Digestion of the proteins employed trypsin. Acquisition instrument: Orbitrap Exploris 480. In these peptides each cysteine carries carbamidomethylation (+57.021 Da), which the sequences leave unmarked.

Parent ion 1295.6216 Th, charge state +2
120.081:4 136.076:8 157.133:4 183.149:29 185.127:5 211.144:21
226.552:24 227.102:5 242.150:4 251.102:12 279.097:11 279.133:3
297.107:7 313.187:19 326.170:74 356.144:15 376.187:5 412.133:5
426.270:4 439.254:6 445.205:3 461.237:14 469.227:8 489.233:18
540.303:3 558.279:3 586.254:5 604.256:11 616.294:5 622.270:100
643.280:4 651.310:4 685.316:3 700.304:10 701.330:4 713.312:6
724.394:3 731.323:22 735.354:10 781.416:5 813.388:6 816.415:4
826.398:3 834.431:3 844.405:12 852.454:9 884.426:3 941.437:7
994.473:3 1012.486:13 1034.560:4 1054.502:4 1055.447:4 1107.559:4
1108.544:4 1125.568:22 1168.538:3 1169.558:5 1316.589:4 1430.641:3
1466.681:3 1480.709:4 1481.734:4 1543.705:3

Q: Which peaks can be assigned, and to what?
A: 622.270: y5, 326.170: int. DLP, 183.149: int. LP-CO, 731.323: int. PEELFD, 1125.568: b12, 211.144: int. LP, 313.187: b3, 489.233: int. PLDY, 356.144: int. PEE, 1012.486: b11, 279.097: y2-H2O, 604.256: y5-H2O, 735.354: y6, 852.454: b10, 469.227: int. LPEE, 136.076: imm Y, 297.107: y2, 439.254: int. DLPL, 227.102: int. PE, 376.187: int. LFD, 185.127: b2, 781.416: b9, 412.133: y3, 616.294: int. PEELF, 157.133: a2, 1108.544: b12-NH3, 120.081: imm F, 426.270: b4, 1107.559: b12-H2O, 242.150: int. IQ, 1480.709: b15, 724.394: b8, 994.473: b11-H2O

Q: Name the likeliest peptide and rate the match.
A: AIQIGGPSGACLPEELFDLPLDYD
P(correct): 99%
Other candidates: none

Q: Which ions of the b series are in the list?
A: b2, b3, b4, b8, b9, b10, b11, b12 and b15.

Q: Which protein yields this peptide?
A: NADH:ubiquinone oxidoreductase, NADH-binding (51 kD) subunit (Ferpe_0861, H9UBT2), residues 430 to 453.

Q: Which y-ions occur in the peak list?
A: y2, y3, y5 and y6.